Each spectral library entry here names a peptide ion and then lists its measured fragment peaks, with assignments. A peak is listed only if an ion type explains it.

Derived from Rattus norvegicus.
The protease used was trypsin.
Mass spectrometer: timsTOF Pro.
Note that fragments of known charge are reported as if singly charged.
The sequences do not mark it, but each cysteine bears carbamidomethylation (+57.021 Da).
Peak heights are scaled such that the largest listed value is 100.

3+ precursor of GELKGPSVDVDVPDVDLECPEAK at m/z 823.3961
218.150,1 (y2)
330.125,1 (DVD internal)
427.178,3 (DVPD internal)
540.269,4 (b11-18^2)
582.321,2 (b6)
604.271,3 (y5)
638.326,1 (b13-18^2)
647.334,1 (b13^2)
669.307,1 (PDVDLE internal)
733.315,8 (y6)
735.323,2 (y13-17^2)
768.421,4 (b8)
883.449,10 (b9)
961.428,8 (y8)
982.521,4 (b10)
1060.505,1 (y9)
1097.543,37 (b11)
1168.616,7 (a12)
1175.527,2 (y10)
1178.604,2 (b12-18)
1196.606,23 (b12)
1272.572,100 (y11)
1507.751,4 (b15)
1864.914,1 (b18)
Chance of being right: 0.99